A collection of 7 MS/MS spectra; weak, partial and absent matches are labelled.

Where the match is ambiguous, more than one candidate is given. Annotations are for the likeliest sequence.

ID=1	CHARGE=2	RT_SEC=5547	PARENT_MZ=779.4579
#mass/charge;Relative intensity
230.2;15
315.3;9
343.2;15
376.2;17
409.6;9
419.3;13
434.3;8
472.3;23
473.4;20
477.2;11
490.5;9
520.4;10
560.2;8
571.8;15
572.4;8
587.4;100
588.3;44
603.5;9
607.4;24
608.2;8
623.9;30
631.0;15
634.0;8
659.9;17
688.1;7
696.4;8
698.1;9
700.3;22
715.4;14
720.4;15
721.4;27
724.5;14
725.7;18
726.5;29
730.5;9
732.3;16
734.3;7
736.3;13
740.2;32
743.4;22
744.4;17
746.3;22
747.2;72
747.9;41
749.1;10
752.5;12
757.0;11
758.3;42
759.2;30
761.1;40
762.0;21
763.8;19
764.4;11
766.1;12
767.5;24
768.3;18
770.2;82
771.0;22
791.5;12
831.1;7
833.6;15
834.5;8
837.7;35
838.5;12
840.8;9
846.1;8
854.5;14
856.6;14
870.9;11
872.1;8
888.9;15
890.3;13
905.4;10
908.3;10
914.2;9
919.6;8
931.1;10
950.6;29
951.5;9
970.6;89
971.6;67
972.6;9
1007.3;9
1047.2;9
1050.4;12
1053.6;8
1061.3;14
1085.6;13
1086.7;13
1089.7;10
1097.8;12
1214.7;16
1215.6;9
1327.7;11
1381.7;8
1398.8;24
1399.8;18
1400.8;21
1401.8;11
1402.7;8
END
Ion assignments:
| m/z | ion |
|---|---|
| 376.2 | y1 +K(+229.16) |
| 520.4 | y3 +SG |
| 607.4 | y4 +S |
| 720.4 | y5 +L |
| 833.6 | y6 +L |
| 970.6 | y7 +H |
| 1085.6 | y8 +D |
| 1214.7 | y9 +E |
| 343.2 | b1 +(+229.16)-I |
| 472.3 | b2 +E |
| 587.4 | b3 +D |
| 724.5 | b4 +H |
| 950.6 | b6 +LL |
| 315.3 | a1 |
| 696.4 | a4 |
| 770.2 | prec-H2O^2 |
| 588.3 | b3+i |
| 834.5 | y6+i |
| 951.5 | b6+i |
| 971.6 | y7+i |
| 1215.6 | y9+i |
Ranked matches:
* (+229.16)-IEDHLLSSGK(+229.16) at M+1 (confidence 99%)

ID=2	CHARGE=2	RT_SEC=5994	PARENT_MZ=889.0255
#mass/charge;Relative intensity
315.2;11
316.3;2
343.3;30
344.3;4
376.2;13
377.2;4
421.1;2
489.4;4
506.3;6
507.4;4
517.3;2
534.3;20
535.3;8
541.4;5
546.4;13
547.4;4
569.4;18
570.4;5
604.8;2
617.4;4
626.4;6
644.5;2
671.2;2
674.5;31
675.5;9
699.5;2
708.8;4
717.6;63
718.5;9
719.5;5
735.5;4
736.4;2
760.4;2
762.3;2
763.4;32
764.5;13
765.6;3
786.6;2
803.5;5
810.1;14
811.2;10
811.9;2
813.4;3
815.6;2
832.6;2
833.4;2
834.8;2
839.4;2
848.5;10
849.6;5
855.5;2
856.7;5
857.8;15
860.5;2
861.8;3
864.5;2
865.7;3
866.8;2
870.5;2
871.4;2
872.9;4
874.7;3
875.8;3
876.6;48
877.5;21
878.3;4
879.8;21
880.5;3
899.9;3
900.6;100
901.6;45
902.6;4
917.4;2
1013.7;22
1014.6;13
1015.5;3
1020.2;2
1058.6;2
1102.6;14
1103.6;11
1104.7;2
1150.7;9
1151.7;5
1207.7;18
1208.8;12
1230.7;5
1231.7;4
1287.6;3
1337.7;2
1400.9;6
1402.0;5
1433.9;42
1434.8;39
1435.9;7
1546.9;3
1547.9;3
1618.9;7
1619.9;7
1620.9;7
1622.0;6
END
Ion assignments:
| m/z | ion |
|---|---|
| 376.2 | y1 +K(+229.16) |
| 489.4 | y2 +L |
| 546.4 | y3 +G |
| 617.4 | y4 +A |
| 674.5 | y5 +G |
| 803.5 | y6 +E |
| 900.6 | y7 +P |
| 1013.7 | y8 +L |
| 1150.7 | y9 +H |
| 1207.7 | y10 +G |
| 1433.9 | y12 +PE |
| 717.6 | y12^2 |
| 343.3 | b1 +(+229.16)-L |
| 569.4 | b3 +PE |
| 626.4 | b4 +G |
| 763.4 | b5 +H |
| 876.6 | b6 +L |
| 1102.6 | b8 +PE |
| 1230.7 | b10 +GA |
| 1287.6 | b11 +G |
| 1400.9 | b12 +L |
| 315.2 | a1 |
| 541.4 | a3 |
| 735.5 | a5 |
| 848.5 | a6 |
| 879.8 | prec-H2O^2 |
| 377.2 | y1+i |
| 547.4 | y3+i |
| 570.4 | b3+i |
| 675.5 | y5+i |
| 764.5 | b5+i |
| 877.5 | b6+i |
| 901.6 | y7+i |
| 1014.6 | y8+i |
| 1103.6 | b8+i |
| 1151.7 | y9+i |
| 1208.8 | y10+i |
| 1231.7 | b10+i |
| 1402.0 | b12+i |
| 1434.8 | y12+i |
Ranked matches:
* (+229.16)-LPEGHLPEGAGLK(+229.16) at M+1 (confidence 99%)

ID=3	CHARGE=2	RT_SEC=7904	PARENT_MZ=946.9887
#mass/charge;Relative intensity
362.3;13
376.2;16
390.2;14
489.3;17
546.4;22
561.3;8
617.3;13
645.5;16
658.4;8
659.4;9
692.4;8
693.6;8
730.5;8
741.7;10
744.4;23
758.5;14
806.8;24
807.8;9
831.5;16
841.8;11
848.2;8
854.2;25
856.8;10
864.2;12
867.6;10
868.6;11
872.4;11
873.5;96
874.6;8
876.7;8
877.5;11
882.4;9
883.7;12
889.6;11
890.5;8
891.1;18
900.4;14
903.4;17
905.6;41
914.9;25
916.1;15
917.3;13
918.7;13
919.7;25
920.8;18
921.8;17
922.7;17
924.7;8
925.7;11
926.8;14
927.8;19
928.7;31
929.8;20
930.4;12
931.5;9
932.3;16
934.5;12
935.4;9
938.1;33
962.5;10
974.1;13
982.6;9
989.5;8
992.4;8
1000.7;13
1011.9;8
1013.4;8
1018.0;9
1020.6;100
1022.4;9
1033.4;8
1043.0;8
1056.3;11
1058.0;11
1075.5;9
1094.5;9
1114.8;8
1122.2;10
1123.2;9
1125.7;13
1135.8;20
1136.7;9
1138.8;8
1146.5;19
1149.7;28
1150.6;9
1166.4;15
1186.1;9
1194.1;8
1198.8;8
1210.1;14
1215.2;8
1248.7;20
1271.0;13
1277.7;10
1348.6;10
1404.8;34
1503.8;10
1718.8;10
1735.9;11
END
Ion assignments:
| m/z | ion |
|---|---|
| 744.4 | y6 |
| 1020.6 | y8 +FE |
| 1248.7 | y10 +LD |
| 1404.8 | y12 +GV |
| 1503.8 | y13 +V |
| 390.2 | b1 +(+229.16)-C(+57.02) |
| 489.3 | b2 +V |
| 546.4 | b3 +G |
| 645.5 | b4 +V |
| 758.5 | b5 +L |
| 1149.7 | b8 +DFE |
| 1277.7 | b9 +Q |
| 1718.8 | b13 |
| 362.3 | a1 |
| 730.5 | a5 |
| 873.5 | y7 or b6 |
| 938.1 | prec-H2O^2 |
| 1150.6 | b8+i |
Ranked matches:
* (+229.16)-C(+57.02)VGVLDFEQAQLER (confidence 99%)

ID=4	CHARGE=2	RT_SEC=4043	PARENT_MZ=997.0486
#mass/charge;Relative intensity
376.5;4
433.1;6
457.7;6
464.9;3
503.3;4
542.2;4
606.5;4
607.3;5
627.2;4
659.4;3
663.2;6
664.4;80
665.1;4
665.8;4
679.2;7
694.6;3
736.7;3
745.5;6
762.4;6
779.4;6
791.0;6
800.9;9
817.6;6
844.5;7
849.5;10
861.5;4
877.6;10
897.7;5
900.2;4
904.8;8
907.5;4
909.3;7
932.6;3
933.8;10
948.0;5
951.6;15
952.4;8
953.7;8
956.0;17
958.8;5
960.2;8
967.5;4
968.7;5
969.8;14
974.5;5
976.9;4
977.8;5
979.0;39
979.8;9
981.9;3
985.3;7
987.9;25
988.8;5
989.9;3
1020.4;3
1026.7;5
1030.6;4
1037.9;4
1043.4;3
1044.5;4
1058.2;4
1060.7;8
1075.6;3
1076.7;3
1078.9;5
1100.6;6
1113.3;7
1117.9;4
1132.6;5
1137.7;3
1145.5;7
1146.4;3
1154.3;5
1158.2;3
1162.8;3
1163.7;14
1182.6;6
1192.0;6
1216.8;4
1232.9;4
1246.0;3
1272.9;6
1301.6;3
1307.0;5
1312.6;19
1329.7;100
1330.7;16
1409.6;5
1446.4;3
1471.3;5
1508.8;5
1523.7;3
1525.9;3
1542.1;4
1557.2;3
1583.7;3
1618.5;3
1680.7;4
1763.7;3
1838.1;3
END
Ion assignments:
| m/z | ion |
|---|---|
| 607.3 | y4 |
| 664.4 | y5 +G |
| 779.4 | y6 +N(+0.98) |
| 933.8 | y8 +GP |
| 1132.6 | y10 +AQ |
| 1508.8 | y13 +VYN |
| 861.5 | b5 |
| 932.6 | b6 +A |
| 1060.7 | b7 +Q |
| 1117.9 | b8 +G |
| 1329.7 | b10 +PN(+0.98) |
| 503.3 | y3-NH3 |
| 762.4 | y6-NH3 |
| 1044.5 | y9-NH3 |
| 844.5 | b5-NH3 |
| 1100.6 | b8-NH3 |
| 1312.6 | b10-NH3 |
| 987.9 | prec-H2O^2 |
| 1330.7 | b10+i |
Ranked matches:
* (+229.16)-RVVYNAQGPN(+0.98)GSSGK(+229.16) (confidence 99%)

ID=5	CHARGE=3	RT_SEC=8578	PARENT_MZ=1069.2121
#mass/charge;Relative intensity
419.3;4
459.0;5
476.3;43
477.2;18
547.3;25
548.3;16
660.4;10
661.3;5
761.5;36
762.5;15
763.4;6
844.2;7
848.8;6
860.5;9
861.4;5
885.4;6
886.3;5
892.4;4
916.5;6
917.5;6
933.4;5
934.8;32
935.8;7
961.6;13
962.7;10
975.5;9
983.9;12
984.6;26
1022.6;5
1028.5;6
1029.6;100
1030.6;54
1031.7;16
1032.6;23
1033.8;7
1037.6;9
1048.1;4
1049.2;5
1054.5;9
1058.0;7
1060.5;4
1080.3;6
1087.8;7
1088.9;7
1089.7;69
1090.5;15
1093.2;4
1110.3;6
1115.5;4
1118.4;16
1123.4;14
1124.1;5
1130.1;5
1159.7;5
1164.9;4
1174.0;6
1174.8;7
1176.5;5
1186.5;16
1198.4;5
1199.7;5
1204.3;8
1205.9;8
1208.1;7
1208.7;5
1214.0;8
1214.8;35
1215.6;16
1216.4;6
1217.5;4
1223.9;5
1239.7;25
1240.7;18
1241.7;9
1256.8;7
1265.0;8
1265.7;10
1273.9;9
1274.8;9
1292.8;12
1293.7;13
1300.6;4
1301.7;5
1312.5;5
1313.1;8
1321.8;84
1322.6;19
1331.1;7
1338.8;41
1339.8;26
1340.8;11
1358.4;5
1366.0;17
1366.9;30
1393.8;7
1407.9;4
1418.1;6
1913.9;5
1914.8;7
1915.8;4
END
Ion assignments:
| m/z | ion |
|---|---|
| 419.3 | y3 +PFR |
| 476.3 | y4 +G |
| 547.3 | y5 +A |
| 660.4 | y6 +L |
| 761.5 | y7 +T |
| 860.5 | y8 +V |
| 961.6 | y9 +T |
| 1032.6 | y10 +A |
| 1292.8 | y12 +PY |
| 1407.9 | y13 +D |
| 934.8 | y17^2 |
| 983.9 | y18^2 +V |
| 916.5 | b6 |
| 1029.6 | b7 +L |
| 1239.7 | b9 +PI |
| 1338.8 | b10 +V |
| 1913.9 | b15 |
| 1123.4 | b18^2 +PYA |
| 1273.9 | b21^2 +TVT |
| 1366.0 | b23^2 +LA |
| 1274.8 | y12-H2O |
| 975.5 | y18-NH3^2 or y18-H2O^2 |
| 477.2 | y4+i |
| 661.3 | y6+i |
| 762.5 | y7+i |
| 861.4 | y8+i |
| 1030.6 | b7+i |
| 1033.8 | y10+i |
| 1240.7 | b9+i |
| 1293.7 | y12+i |
| 1339.8 | b10+i |
| 1914.8 | b15+i |
Ranked matches:
* (+229.16)-IVEC(+57.02)QGLPIVN(+0.98)GQC(+57.02)DPYATVTLAGPFR (confidence 80%)
* (+229.16)-IVEC(+57.02)QGLPIVNGQ(+0.98)C(+57.02)DPYATVTLAGPFR (confidence 5%)

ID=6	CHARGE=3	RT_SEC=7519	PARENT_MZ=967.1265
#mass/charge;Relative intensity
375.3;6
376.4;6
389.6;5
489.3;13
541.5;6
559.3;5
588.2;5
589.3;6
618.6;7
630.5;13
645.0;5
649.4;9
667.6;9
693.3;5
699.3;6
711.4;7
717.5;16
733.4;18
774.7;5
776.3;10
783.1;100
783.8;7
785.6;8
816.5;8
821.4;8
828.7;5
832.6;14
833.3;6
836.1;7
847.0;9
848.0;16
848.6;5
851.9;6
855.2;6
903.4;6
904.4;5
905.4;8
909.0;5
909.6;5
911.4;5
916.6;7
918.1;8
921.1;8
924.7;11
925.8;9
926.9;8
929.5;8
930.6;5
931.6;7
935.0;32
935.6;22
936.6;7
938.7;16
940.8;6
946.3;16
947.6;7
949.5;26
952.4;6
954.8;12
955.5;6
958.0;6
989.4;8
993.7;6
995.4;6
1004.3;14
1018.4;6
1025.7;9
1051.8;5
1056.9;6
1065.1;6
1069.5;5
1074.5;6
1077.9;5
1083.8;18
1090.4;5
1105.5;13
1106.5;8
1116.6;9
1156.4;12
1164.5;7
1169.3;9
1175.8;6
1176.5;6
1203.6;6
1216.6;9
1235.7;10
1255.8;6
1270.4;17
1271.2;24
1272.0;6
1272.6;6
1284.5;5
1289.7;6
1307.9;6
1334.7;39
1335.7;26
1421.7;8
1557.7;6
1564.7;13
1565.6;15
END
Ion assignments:
| m/z | ion |
|---|---|
| 733.4 | y6 |
| 903.4 | y8 +GI |
| 1105.5 | y10 +TT |
| 1564.7 | y14 |
| 783.1 | y14^2 |
| 832.6 | y15^2 +V |
| 589.3 | b3 +(+229.16)-FLV |
| 848.6 | b6 +TSA |
| 949.5 | b7 +T |
| 1235.7 | b10 +NGD |
| 1334.7 | b11 +V |
| 1083.8 | b19^2 |
| 588.2 | y5-NH3 |
| 931.6 | b7-H2O |
| 1106.5 | y10+i |
| 1335.7 | b11+i |
| 1565.6 | y14+i |
Ranked matches:
* (+229.16)-FLVTSATNGDVPC(+57.02)SDTTGIQEDADR at M+1 (confidence 90%)

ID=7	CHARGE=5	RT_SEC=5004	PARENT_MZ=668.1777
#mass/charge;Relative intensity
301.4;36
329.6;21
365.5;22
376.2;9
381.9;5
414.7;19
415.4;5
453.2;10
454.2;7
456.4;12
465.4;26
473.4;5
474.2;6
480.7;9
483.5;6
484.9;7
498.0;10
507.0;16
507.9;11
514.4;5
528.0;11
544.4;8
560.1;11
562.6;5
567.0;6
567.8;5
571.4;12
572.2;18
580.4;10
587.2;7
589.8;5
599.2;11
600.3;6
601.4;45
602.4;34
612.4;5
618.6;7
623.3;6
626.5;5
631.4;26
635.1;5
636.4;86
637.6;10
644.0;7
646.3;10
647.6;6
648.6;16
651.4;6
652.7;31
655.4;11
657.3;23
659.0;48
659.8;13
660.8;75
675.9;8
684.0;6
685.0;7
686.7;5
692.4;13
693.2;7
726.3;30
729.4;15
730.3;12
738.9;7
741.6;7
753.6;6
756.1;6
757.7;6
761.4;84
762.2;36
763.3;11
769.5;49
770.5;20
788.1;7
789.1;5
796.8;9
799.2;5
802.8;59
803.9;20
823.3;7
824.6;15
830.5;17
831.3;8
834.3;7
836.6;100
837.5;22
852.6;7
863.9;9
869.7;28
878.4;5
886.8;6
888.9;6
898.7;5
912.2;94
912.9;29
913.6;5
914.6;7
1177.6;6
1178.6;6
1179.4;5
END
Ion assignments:
| m/z | ion |
|---|---|
| 376.2 | y1 +K(+229.16) |
| 601.4 | y3 +PQ |
| 301.4 | y3^2 |
| 692.4 | y15^3 |
| 802.8 | y18^3 +TET |
| 761.4 | b20^3 |
| 912.2 | b24^3 |
| 657.3 | b13-H2O^2 |
| 365.5 | y4^2 or b7^2 |
| 414.7 | y5^2 or b8^2 |
| 729.4 | y4 or b7 |
Ranked matches:
* (+229.16)-SGAAAAAVTTETAQHAQGAK(+229.16)PQVQPQK(+229.16) at M+3 (confidence 98%)

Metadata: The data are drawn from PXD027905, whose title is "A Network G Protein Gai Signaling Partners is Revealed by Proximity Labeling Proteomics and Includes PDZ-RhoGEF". Species: Homo sapiens. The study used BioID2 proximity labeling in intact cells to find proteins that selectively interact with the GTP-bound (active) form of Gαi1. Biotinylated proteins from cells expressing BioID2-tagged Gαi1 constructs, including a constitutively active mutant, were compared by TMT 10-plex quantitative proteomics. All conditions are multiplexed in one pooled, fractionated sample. The digest was prepared with trypsin. Instrument and fragmentation method: Orbitrap Fusion, CID. Low-resolution MS/MS; allow 0.5 m/z on fragment masses.